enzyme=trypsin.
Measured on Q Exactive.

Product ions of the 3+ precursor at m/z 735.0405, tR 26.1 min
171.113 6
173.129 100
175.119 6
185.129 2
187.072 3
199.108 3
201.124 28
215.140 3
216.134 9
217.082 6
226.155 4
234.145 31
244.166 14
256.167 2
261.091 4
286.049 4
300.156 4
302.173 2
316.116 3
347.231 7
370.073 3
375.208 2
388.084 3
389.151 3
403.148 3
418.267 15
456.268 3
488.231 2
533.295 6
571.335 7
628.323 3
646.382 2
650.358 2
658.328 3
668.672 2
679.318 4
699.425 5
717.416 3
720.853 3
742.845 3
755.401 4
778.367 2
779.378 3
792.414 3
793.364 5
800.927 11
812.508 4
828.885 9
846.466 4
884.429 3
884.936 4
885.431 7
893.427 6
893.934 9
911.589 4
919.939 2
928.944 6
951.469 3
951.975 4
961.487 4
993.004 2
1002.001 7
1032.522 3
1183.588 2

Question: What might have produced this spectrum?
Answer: {"SLTDADHRKFADEALDALSK": "99%"}

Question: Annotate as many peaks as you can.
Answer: 173.129 -> a2 | 185.129 -> int AL | 187.072 -> int DA | 201.124 -> b2 | 215.140 -> int LT | 216.134 -> y2-H2O | 217.082 -> int TD | 234.145 -> y2 | 300.156 -> int ALD | 302.173 -> b3 | 316.116 -> int ADE | 347.231 -> y3 | 403.148 -> int TDAD | 418.267 -> y4 | 488.231 -> b5 | 533.295 -> y5 | 646.382 -> y6 | 717.416 -> y7 | 779.378 -> b14 2+ | 792.414 -> y14-NH3 2+ | 800.927 -> y14 2+ | 846.466 -> y8 | 884.429 -> b16-H2O 2+ | 884.936 -> b16-H2O 2+ iso1 | 885.431 -> b16-H2O 2+ iso2 | 893.427 -> b16 2+ | 893.934 -> b16 2+ iso1 | 919.939 -> b17-H2O 2+ | 928.944 -> b17 2+ | 951.469 -> y17 2+ | 951.975 -> y17 2+ iso1 | 961.487 -> y9 | 993.004 -> y18-H2O 2+ | 1002.001 -> y18 2+ | 1032.522 -> y10

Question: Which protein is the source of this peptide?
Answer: ATP synthase subunit b (atpF, A0A0K2GI75), residues 145 to 164.

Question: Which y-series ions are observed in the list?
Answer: y2, y3, y4, y5, y6, y7, y8, y9, y10, y14, y17 and y18.

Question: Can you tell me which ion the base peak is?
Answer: The annotation at m/z 173.129 is a2, which stands for the first 2 residues (SL), charge 1+, minus CO.

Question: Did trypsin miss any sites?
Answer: 2, namely after R8 and K9.